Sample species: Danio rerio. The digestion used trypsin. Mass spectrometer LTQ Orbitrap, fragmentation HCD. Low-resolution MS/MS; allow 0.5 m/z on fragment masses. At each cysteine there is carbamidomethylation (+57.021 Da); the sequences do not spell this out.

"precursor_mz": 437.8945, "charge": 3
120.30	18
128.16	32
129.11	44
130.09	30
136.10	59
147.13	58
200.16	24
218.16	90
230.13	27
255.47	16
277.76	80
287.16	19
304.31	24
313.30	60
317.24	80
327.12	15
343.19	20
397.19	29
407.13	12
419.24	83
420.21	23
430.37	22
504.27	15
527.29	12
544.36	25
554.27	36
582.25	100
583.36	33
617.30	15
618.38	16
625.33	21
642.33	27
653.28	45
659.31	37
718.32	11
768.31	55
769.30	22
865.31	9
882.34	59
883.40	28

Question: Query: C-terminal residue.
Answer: K (lysine).

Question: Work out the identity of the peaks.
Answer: y1+ +K (147.13) | y2+ +A (218.16) | y3+ +V (317.24) | y4+ +L (430.37) | y5+ +N (544.36) | y6+ +D (659.31) | b2+ +FR (304.31) | b3+ +D (419.24) | b4+ +Y (582.25) | b5+ +A (653.28) | b5++ (327.12) | b6+ +D (768.31) | b7+ +N (882.34) | y1-H2O+ (129.11) | y2-H2O+ (200.16) | y5-NH3+ (527.29) | y6-NH3+ (642.33) | b2-NH3+ (287.16) | b7-NH3+ (865.31) | imm. Y (136.10) | b3+ M+1 (420.21) | b6+ M+1 (769.30) | b7+ M+1 (883.40)

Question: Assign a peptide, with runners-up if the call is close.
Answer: FRDYADNLVAK
Estimated probability: 0.99
Close rivals: n/a